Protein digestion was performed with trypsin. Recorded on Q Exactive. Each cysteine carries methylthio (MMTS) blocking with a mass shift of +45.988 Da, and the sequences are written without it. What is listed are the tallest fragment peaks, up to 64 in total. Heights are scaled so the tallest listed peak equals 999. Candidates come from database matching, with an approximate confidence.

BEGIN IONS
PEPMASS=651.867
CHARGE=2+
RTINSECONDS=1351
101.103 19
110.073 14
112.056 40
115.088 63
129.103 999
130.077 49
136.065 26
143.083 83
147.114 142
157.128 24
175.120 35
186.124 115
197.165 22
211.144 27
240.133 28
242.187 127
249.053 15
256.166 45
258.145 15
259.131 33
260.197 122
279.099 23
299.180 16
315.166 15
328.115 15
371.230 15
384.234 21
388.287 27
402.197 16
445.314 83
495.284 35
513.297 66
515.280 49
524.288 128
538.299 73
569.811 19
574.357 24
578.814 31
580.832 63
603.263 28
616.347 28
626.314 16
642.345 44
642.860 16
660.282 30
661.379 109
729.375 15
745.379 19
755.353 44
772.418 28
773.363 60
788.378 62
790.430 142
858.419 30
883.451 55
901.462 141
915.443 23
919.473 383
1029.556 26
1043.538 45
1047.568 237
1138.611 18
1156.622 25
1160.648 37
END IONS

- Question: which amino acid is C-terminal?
  Lysine, symbol K.

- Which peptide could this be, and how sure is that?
  AAIKEESEGKLK (almost certain, 99%)

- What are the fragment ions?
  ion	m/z
y1	147.114
y2	260.197
y3	388.287
y4	445.314
y5	574.357
y7	790.430
y8	919.473
y9	1047.568
y9(2+)	524.288
y10	1160.648
y10(2+)	580.832
y11(2+)	616.347
b2	143.083
b3	256.166
b5	513.297
b6	642.345
b7	729.375
b8	858.419
b9	915.443
b10	1043.538
b11	1156.622
b11(2+)	578.814
y1-H2O	129.103
y2-H2O	242.187
y7-H2O	772.418
y8-H2O	901.462
y9-H2O	1029.556
y9-H2O(2+)	515.280
b11-H2O	1138.611
b11-H2O(2+)	569.811
a2	115.088
prec-H2O(2+)	642.860
internal GK	186.124
internal KE-H2O	240.133
internal KE	258.145
internal EGK	315.166
internal IKE	371.230
internal SEGK	402.197